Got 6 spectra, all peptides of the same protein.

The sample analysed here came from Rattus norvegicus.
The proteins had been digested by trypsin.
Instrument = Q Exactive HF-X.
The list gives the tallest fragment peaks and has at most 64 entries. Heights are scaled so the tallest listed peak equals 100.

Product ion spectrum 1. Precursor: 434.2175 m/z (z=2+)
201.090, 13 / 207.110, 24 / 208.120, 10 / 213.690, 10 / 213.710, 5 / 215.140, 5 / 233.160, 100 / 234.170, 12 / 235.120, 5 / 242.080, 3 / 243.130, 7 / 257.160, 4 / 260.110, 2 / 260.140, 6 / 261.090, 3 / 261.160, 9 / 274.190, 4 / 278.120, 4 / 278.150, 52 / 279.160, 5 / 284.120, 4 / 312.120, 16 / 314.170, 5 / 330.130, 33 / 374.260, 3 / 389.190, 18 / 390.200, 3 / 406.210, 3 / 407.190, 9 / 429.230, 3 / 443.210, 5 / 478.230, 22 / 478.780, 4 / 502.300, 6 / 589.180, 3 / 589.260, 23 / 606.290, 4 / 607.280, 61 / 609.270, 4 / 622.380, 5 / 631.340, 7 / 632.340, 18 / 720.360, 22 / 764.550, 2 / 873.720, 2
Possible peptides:
1) FIEAEMK (near certain, 99%)
Fragment ions:
201.090, 13 "?" / 207.110, 24 "?" / 208.120, 10 "?" / 213.690, 10 "?" / 213.710, 5 "?" / 215.140, 5 "?" / 233.160, 100 "a2" / 234.170, 12 "?" / 235.120, 5 "?" / 242.080, 3 "?" / 243.130, 7 "?" / 257.160, 4 "?" / 260.110, 2 "?" / 260.140, 6 "y2-H2O" / 261.090, 3 "?" / 261.160, 9 "b2" / 274.190, 4 "?" / 278.120, 4 "?" / 278.150, 52 "y2" / 279.160, 5 "?" / 284.120, 4 "?" / 312.120, 16 "int EAE-H2O" / 314.170, 5 "int IEA" / 330.130, 33 "int EAE" / 374.260, 3 "?" / 389.190, 18 "y3-H2O" / 390.200, 3 "b3" / 406.210, 3 "?" / 407.190, 9 "y3" / 429.230, 3 "?" / 443.210, 5 "int IEAE" / 478.230, 22 "y4" / 478.780, 4 "?" / 502.300, 6 "?" / 589.180, 3 "?" / 589.260, 23 "y5-H2O" / 606.290, 4 "?" / 607.280, 61 "y5" / 609.270, 4 "?" / 622.380, 5 "?" / 631.340, 7 "?" / 632.340, 18 "?" / 720.360, 22 "y6" / 764.550, 2 "?" / 873.720, 2 "?"

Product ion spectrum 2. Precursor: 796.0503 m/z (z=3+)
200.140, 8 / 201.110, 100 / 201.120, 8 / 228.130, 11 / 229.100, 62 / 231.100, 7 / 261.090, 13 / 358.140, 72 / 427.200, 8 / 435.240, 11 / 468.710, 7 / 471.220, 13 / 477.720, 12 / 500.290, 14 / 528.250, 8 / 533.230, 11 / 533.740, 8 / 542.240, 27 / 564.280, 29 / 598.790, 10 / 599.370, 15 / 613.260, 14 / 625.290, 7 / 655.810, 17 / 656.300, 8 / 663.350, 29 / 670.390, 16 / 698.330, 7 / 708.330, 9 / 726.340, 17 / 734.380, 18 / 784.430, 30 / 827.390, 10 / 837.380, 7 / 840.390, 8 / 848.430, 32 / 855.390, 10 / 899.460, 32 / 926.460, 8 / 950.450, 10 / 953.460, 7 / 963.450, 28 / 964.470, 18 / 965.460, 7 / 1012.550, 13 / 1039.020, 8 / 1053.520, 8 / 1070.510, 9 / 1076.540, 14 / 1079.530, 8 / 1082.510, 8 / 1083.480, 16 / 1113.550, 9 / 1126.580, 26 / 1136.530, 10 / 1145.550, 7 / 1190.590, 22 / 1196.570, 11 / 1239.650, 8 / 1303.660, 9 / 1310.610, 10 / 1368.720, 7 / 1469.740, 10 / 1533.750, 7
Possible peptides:
1) PMEISGTHTEINLDNAVEM(ox)IR (near certain, 99%)
Fragment ions:
200.140, 8 "?" / 201.110, 100 "?" / 201.120, 8 "?" / 228.130, 11 "?" / 229.100, 62 "b2" / 231.100, 7 "?" / 261.090, 13 "int ME" / 358.140, 72 "b3" / 427.200, 8 "b8++" / 435.240, 11 "y3" / 468.710, 7 "b9-H2O++" / 471.220, 13 "b4" / 477.720, 12 "b9++" / 500.290, 14 "?" / 528.250, 8 "?" / 533.230, 11 "b10-H2O++" / 533.740, 8 "?" / 542.240, 27 "b10++" / 564.280, 29 "y4" / 598.790, 10 "b11++" / 599.370, 15 "?" / 613.260, 14 "?" / 625.290, 7 "?" / 655.810, 17 "b12++" / 656.300, 8 "?" / 663.350, 29 "y5" / 670.390, 16 "y6-CH4SO" / 698.330, 7 "b7-H2O" / 708.330, 9 "?" / 726.340, 17 "?" / 734.380, 18 "y6" / 784.430, 30 "y7-CH4SO" / 827.390, 10 "y14-NH3++" / 837.380, 7 "?" / 840.390, 8 "?" / 848.430, 32 "y7" / 855.390, 10 "?" / 899.460, 32 "y8-CH4SO" / 926.460, 8 "?" / 950.450, 10 "?" / 953.460, 7 "?" / 963.450, 28 "y8" / 964.470, 18 "?" / 965.460, 7 "?" / 1012.550, 13 "?" / 1039.020, 8 "?" / 1053.520, 8 "?" / 1070.510, 9 "y19-H2O++" / 1076.540, 14 "y9" / 1079.530, 8 "y19++" / 1082.510, 8 "?" / 1083.480, 16 "b10" / 1113.550, 9 "?" / 1126.580, 26 "y10-CH4SO" / 1136.530, 10 "y20-NH3++" / 1145.550, 7 "?" / 1190.590, 22 "y10" / 1196.570, 11 "b11" / 1239.650, 8 "?" / 1303.660, 9 "y11" / 1310.610, 10 "b12" / 1368.720, 7 "y12-CH4SO" / 1469.740, 10 "?" / 1533.750, 7 "y13"

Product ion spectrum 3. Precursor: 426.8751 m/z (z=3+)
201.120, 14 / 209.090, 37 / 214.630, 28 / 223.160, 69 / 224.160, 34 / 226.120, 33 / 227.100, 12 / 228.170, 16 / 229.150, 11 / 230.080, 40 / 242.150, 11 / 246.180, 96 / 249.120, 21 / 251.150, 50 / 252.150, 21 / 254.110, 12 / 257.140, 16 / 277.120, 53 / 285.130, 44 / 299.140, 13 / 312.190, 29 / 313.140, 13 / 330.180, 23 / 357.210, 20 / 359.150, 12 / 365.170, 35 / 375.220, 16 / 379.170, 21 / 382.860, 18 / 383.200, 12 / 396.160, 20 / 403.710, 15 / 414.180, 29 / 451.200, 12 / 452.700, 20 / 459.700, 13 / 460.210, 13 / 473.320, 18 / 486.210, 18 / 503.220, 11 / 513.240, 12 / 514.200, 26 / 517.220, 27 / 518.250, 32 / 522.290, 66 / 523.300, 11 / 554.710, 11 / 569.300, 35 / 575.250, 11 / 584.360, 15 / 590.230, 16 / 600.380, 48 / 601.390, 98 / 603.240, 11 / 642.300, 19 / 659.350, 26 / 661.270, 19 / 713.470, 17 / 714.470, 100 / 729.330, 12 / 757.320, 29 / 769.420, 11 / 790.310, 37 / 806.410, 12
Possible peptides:
1) DKDNFHFEVK (near certain, 99%)
Fragment ions:
201.120, 14 "?" / 209.090, 37 "?" / 214.630, 28 "?" / 223.160, 69 "?" / 224.160, 34 "?" / 226.120, 33 "b2-H2O" / 227.100, 12 "b2-NH3" / 228.170, 16 "y2-H2O" / 229.150, 11 "?" / 230.080, 40 "?" / 242.150, 11 "?" / 246.180, 96 "y2" / 249.120, 21 "?" / 251.150, 50 "?" / 252.150, 21 "?" / 254.110, 12 "?" / 257.140, 16 "?" / 277.120, 53 "?" / 285.130, 44 "?" / 299.140, 13 "?" / 312.190, 29 "?" / 313.140, 13 "?" / 330.180, 23 "y5++" / 357.210, 20 "y3-H2O" / 359.150, 12 "b3" / 365.170, 35 "?" / 375.220, 16 "y3" / 379.170, 21 "b6++" / 382.860, 18 "?" / 383.200, 12 "?" / 396.160, 20 "?" / 403.710, 15 "y6++" / 414.180, 29 "?" / 451.200, 12 "?" / 452.700, 20 "b7++" / 459.700, 13 "?" / 460.210, 13 "?" / 473.320, 18 "?" / 486.210, 18 "?" / 503.220, 11 "?" / 513.240, 12 "int HFEV" / 514.200, 26 "int DNFH" / 517.220, 27 "b8++" / 518.250, 32 "y8++" / 522.290, 66 "y4" / 523.300, 11 "?" / 554.710, 11 "?" / 569.300, 35 "?" / 575.250, 11 "?" / 584.360, 15 "?" / 590.230, 16 "?" / 600.380, 48 "?" / 601.390, 98 "?" / 603.240, 11 "b5-NH3" / 642.300, 19 "?" / 659.350, 26 "y5" / 661.270, 19 "?" / 713.470, 17 "?" / 714.470, 100 "?" / 729.330, 12 "a6" / 757.320, 29 "b6" / 769.420, 11 "?" / 790.310, 37 "?" / 806.410, 12 "y6"

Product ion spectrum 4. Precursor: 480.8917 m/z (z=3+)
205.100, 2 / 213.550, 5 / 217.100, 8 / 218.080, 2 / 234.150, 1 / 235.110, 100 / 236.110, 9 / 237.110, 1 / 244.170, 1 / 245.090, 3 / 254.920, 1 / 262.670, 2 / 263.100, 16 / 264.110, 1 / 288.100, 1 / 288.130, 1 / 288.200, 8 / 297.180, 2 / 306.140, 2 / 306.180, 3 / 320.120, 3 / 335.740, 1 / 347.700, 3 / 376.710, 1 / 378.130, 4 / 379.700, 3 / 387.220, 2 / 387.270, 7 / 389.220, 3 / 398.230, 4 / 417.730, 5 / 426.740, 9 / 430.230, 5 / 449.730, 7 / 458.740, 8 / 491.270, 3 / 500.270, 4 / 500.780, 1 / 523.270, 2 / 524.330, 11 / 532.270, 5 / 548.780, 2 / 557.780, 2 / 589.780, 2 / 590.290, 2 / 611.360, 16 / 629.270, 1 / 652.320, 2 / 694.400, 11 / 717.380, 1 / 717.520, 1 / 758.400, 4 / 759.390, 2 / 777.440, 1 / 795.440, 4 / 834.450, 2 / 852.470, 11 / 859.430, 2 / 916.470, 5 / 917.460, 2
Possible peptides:
1) DFDFGTM(ox)SHVIR (near certain, 99%)
Fragment ions:
205.100, 2 "?" / 213.550, 5 "?" / 217.100, 8 "?" / 218.080, 2 "?" / 234.150, 1 "?" / 235.110, 100 "a2" / 236.110, 9 "?" / 237.110, 1 "?" / 244.170, 1 "?" / 245.090, 3 "b2-H2O" / 254.920, 1 "?" / 262.670, 2 "y4++" / 263.100, 16 "b2" / 264.110, 1 "?" / 288.100, 1 "?" / 288.130, 1 "?" / 288.200, 8 "y2" / 297.180, 2 "y5-H2O++" / 306.140, 2 "?" / 306.180, 3 "y5++" / 320.120, 3 "?" / 335.740, 1 "?" / 347.700, 3 "y6-CH4SO++" / 376.710, 1 "?" / 378.130, 4 "b3" / 379.700, 3 "y6++" / 387.220, 2 "?" / 387.270, 7 "y3" / 389.220, 3 "?" / 398.230, 4 "?" / 417.730, 5 "?" / 426.740, 9 "y8-CH4SO++" / 430.230, 5 "y7++" / 449.730, 7 "y8-H2O++" / 458.740, 8 "y8++" / 491.270, 3 "?" / 500.270, 4 "y9-CH4SO++" / 500.780, 1 "?" / 523.270, 2 "y9-H2O++" / 524.330, 11 "y4" / 532.270, 5 "y9++" / 548.780, 2 "?" / 557.780, 2 "y10-CH4SO++" / 589.780, 2 "y10++" / 590.290, 2 "?" / 611.360, 16 "y5" / 629.270, 1 "?" / 652.320, 2 "?" / 694.400, 11 "y6-CH4SO" / 717.380, 1 "?" / 717.520, 1 "?" / 758.400, 4 "y6" / 759.390, 2 "?" / 777.440, 1 "?" / 795.440, 4 "y7-CH4SO" / 834.450, 2 "?" / 852.470, 11 "y8-CH4SO" / 859.430, 2 "y7" / 916.470, 5 "y8" / 917.460, 2 "?"

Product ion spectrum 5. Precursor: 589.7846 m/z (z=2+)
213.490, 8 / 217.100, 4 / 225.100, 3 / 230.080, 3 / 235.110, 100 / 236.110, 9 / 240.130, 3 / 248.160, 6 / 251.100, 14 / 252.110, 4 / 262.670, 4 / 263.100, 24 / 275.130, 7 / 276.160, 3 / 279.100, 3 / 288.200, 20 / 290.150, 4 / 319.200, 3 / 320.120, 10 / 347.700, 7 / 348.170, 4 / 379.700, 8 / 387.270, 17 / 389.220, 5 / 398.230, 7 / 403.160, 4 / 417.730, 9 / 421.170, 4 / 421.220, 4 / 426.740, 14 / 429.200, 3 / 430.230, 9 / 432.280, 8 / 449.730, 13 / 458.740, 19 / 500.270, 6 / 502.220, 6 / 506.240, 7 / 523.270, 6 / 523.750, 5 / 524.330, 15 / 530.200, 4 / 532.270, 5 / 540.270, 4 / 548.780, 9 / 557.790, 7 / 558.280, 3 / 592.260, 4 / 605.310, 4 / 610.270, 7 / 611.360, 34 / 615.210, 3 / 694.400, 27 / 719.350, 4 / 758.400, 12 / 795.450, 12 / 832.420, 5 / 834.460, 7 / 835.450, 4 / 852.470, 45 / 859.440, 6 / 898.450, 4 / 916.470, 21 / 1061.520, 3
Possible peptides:
1) DFGTM(ox)SHVIR (near certain, 99%)
Fragment ions:
213.490, 8 "?" / 217.100, 4 "?" / 225.100, 3 "?" / 230.080, 3 "?" / 235.110, 100 "a2" / 236.110, 9 "?" / 240.130, 3 "?" / 248.160, 6 "?" / 251.100, 14 "?" / 252.110, 4 "?" / 262.670, 4 "?" / 263.100, 24 "b2" / 275.130, 7 "?" / 276.160, 3 "?" / 279.100, 3 "?" / 288.200, 20 "y2" / 290.150, 4 "?" / 319.200, 3 "?" / 320.120, 10 "b3" / 347.700, 7 "y6-CH4SO++" / 348.170, 4 "?" / 379.700, 8 "y6++" / 387.270, 17 "y3" / 389.220, 5 "?" / 398.230, 7 "?" / 403.160, 4 "b4-H2O" / 417.730, 9 "?" / 421.170, 4 "b4" / 421.220, 4 "y7-H2O++" / 426.740, 14 "?" / 429.200, 3 "?" / 430.230, 9 "y7++" / 432.280, 8 "?" / 449.730, 13 "y8-H2O++" / 458.740, 19 "y8++" / 500.270, 6 "y9-CH4SO++" / 502.220, 6 "?" / 506.240, 7 "?" / 523.270, 6 "y9-H2O++" / 523.750, 5 "y9-NH3++" / 524.330, 15 "y4" / 530.200, 4 "?" / 532.270, 5 "y9++" / 540.270, 4 "?" / 548.780, 9 "?" / 557.790, 7 "?" / 558.280, 3 "?" / 592.260, 4 "?" / 605.310, 4 "?" / 610.270, 7 "?" / 611.360, 34 "y5" / 615.210, 3 "?" / 694.400, 27 "y6-CH4SO" / 719.350, 4 "?" / 758.400, 12 "y6" / 795.450, 12 "?" / 832.420, 5 "?" / 834.460, 7 "?" / 835.450, 4 "?" / 852.470, 45 "y8-CH4SO" / 859.440, 6 "y7" / 898.450, 4 "y8-H2O" / 916.470, 21 "y8" / 1061.520, 3 "?"

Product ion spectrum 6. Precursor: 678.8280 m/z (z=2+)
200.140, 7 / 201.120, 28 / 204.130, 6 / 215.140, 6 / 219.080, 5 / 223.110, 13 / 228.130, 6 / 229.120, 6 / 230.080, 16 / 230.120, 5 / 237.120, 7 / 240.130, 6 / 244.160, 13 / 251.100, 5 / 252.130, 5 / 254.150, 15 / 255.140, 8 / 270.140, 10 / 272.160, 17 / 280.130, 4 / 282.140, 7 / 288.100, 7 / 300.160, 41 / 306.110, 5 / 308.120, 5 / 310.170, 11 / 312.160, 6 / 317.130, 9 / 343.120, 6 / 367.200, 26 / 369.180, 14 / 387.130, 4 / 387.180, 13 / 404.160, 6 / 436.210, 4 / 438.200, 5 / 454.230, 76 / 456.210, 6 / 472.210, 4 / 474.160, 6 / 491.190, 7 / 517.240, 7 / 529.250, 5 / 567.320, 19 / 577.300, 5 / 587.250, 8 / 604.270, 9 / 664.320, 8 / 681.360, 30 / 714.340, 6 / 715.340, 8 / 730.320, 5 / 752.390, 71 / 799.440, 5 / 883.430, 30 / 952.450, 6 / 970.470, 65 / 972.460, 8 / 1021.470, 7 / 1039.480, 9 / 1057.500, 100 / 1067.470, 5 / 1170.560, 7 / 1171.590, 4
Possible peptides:
1) DALSSMANISGYK (near certain, 99%)
Fragment ions:
200.140, 7 "?" / 201.120, 28 "?" / 204.130, 6 "?" / 215.140, 6 "?" / 219.080, 5 "int SM" / 223.110, 13 "?" / 228.130, 6 "?" / 229.120, 6 "?" / 230.080, 16 "?" / 230.120, 5 "?" / 237.120, 7 "?" / 240.130, 6 "?" / 244.160, 13 "?" / 251.100, 5 "?" / 252.130, 5 "?" / 254.150, 15 "?" / 255.140, 8 "?" / 270.140, 10 "?" / 272.160, 17 "a3" / 280.130, 4 "?" / 282.140, 7 "b3-H2O" / 288.100, 7 "int SSM-H2O" / 300.160, 41 "b3" / 306.110, 5 "int SSM" / 308.120, 5 "?" / 310.170, 11 "y2" / 312.160, 6 "?" / 317.130, 9 "int MAN" / 343.120, 6 "?" / 367.200, 26 "y3" / 369.180, 14 "b4-H2O" / 387.130, 4 "?" / 387.180, 13 "b4" / 404.160, 6 "int SMAN" / 436.210, 4 "?" / 438.200, 5 "?" / 454.230, 76 "y4" / 456.210, 6 "b5-H2O" / 472.210, 4 "?" / 474.160, 6 "?" / 491.190, 7 "?" / 517.240, 7 "?" / 529.250, 5 "y10++" / 567.320, 19 "y5" / 577.300, 5 "?" / 587.250, 8 "b6-H2O" / 604.270, 9 "?" / 664.320, 8 "y6-NH3" / 681.360, 30 "y6" / 714.340, 6 "?" / 715.340, 8 "?" / 730.320, 5 "?" / 752.390, 71 "y7" / 799.440, 5 "?" / 883.430, 30 "y8" / 952.450, 6 "y9-H2O" / 970.470, 65 "y9" / 972.460, 8 "b10-H2O" / 1021.470, 7 "?" / 1039.480, 9 "y10-H2O" / 1057.500, 100 "y10" / 1067.470, 5 "?" / 1170.560, 7 "y11" / 1171.590, 4 "?"

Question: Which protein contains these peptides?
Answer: proton-translocating NAD(P)(+) transhydrogenase (Nnt, A0A8I6A0P0).

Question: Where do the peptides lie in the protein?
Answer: DALSSMANISGYK (245-257), FIEAEMK (351-357), DKDNFHFEVK (457-466), DFDFGTMSHVIR (468-479), DFGTMSHVIR (470-479), PMEISGTHTEINLDNAVEMIR (957-977).

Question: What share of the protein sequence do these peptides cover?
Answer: In residues: 63 of 1141, or 6%.